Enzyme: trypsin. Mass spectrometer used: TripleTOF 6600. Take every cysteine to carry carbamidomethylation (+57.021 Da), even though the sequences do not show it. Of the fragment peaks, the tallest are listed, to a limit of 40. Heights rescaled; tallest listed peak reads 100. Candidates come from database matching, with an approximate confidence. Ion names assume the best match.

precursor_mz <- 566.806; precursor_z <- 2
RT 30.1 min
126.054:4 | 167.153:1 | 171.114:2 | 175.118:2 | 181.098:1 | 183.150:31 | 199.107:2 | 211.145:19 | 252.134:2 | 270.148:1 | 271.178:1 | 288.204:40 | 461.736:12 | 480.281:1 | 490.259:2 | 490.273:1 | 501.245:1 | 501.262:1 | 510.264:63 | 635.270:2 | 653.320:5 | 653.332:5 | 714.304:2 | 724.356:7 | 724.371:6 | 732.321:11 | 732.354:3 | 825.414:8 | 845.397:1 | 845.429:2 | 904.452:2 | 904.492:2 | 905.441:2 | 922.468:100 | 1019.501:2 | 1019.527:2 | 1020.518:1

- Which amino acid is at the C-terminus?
  R (arginine).

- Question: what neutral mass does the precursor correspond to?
  Multiplying (m/z − 1.00728) by 2 gives a neutral mass of 1131.597 Da.

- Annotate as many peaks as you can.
  171.114 -> int. PT-CO, 175.118 -> y1, 181.098 -> int. PT-H2O, 183.150 -> a2, 199.107 -> int. PT, 211.145 -> b2, 252.134 -> int. PTA-H2O, 270.148 -> int. PTA, 271.178 -> y2-NH3, 288.204 -> y2, 461.736 -> y8++, 480.281 -> b5, 490.259 -> y4, 501.262 -> y9-H2O++, 510.264 -> y9++, 635.270 -> int. PTAYSD, 653.320 -> y5, 724.356 -> y6, 825.414 -> y7, 845.397 -> b8, 904.452 -> y8-H2O, 905.441 -> y8-NH3, 922.468 -> y8, 1019.527 -> y9, 1020.518 -> y9 isotope

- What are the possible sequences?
  1. LPPTAYSDLR: 99%

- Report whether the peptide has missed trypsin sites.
  Count: 0.

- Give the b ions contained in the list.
  b2, b5 and b8.

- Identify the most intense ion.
  m/z 922.468 is labelled y8, which refers to the last 8 residues (PTAYSDLR), charge 1+.